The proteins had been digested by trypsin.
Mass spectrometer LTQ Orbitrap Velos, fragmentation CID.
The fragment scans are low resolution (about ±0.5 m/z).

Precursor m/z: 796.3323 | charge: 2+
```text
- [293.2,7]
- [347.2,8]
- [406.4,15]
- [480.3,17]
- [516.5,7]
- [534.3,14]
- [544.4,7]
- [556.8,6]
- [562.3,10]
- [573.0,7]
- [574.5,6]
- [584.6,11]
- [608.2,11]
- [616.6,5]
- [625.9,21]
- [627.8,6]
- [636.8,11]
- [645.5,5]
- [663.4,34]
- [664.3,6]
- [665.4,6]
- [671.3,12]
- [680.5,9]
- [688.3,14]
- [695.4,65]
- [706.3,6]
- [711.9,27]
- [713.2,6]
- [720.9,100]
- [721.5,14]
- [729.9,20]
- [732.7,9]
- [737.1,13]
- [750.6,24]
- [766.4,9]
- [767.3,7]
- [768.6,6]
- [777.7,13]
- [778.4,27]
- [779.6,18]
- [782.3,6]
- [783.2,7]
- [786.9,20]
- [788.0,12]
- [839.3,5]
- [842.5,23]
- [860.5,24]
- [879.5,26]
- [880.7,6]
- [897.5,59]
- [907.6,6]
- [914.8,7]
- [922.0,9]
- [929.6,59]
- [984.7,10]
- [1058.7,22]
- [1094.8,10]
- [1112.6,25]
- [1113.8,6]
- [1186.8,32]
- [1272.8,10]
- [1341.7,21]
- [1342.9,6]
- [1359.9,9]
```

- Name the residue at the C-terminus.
  D (aspartate).

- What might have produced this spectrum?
  EYLQESFSQC[Carbamidomethyl]SVD, probability 0.99

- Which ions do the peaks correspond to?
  {"y4": 480.3, "y5": 608.2, "y6": 695.4, "y7": 842.5, "y8": 929.6, "y9": 1058.7, "y10": 1186.8, "b2": 293.2, "b3": 406.4, "b4": 534.3, "b5": 663.4, "b6": 750.6, "b7": 897.5, "b8": 984.7, "b9": 1112.6, "b10": 1272.8, "b11": 1359.9, "b4-H2O": 516.5, "b5-H2O": 645.5, "b7-H2O": 879.5, "b11-H2O": 1341.7, "b5 M+1": 664.3, "b7-H2O M+1": 880.7, "b9 M+1": 1113.8}

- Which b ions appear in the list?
  b2, b3, b4, b5, b6, b7, b8, b9, b10 and b11.

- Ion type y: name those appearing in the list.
  y4, y5, y6, y7, y8, y9 and y10.